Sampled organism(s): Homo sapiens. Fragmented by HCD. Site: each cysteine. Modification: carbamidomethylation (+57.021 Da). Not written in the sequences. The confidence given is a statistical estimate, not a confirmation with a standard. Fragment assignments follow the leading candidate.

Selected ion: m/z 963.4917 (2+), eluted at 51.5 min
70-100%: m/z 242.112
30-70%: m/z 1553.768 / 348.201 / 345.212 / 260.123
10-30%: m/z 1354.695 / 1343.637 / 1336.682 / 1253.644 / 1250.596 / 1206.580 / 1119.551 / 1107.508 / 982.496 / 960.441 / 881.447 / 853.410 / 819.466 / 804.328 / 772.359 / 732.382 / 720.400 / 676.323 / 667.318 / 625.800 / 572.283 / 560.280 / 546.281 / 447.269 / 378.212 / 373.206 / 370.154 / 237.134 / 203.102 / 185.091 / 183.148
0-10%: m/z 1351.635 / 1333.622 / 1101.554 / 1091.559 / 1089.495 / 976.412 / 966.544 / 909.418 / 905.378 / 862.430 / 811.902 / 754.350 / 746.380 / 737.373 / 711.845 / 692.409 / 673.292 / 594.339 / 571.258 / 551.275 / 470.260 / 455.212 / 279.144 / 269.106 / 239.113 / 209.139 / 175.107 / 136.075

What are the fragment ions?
{"175.11": "a(2)", "185.09": "b(2)-H2O", "203.10": "b(2)", "209.14": "int HV-CO", "237.13": "int HV", "239.11": "int TH", "242.11": "b(3)-H2O", "260.12": "b(3)", "269.11": "int HM", "345.21": "a(4)", "348.20": "int PIH", "370.15": "int THM", "373.21": "b(4)", "447.27": "int PIHV", "470.26": "b(5)", "572.28": "y(5)", "594.34": "int PIHVF", "692.41": "a(7)", "720.40": "b(7)", "737.37": "b(14)-H2O++", "746.38": "b(14)++", "811.90": "b(15)++", "819.47": "b(8)", "853.41": "b(16)-H2O++", "862.43": "b(16)++", "960.44": "y(9)", "966.54": "b(9)", "1089.50": "y(10)-H2O", "1107.51": "y(10)", "1206.58": "y(11)", "1253.64": "b(12)", "1336.68": "b(13)-H2O", "1343.64": "y(12)", "1354.70": "b(13)", "1553.77": "y(14)"}

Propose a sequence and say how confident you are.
{"TTGIPIHVFGTETHMTAI": "high, 99%"}